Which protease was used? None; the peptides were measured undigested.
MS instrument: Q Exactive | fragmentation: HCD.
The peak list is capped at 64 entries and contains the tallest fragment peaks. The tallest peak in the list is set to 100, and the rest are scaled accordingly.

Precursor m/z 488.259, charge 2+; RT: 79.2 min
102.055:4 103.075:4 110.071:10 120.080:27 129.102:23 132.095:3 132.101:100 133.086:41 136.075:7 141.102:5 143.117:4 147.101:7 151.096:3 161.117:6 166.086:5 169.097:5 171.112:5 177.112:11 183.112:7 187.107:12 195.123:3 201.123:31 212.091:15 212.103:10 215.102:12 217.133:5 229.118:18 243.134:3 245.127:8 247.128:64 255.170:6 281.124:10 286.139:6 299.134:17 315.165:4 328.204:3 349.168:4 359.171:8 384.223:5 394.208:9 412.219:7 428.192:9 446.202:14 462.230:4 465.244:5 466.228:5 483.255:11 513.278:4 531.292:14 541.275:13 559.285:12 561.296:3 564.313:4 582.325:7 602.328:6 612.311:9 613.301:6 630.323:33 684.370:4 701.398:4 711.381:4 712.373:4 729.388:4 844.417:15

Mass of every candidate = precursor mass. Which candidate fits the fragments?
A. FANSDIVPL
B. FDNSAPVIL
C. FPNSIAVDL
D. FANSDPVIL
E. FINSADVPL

Option C: FPNSIAVDL.

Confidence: very high
Fragment assignments:
132.101: y1
247.128: y2
245.127: b2
359.171: b3
446.202: b4
559.285: b5
630.323: b6
729.388: b7
844.417: b8
229.118: y2-H2O
428.192: b4-H2O
541.275: b5-H2O
612.311: b6-H2O
613.301: b6-NH3
711.381: b7-H2O
217.133: a2
531.292: a5
602.328: a6
701.398: a7
143.117: internal AV-CO
171.112: internal AV
183.112: internal SI-H2O
187.107: internal VD-CO
201.123: internal SI
212.103: internal PN
215.102: internal VD
281.124: internal PNS-H2O
286.139: internal AVD
299.134: internal PNS
315.165: internal NSI
412.219: internal PNSI
483.255: internal PNSIA
582.325: internal PNSIAV
120.080: F immonium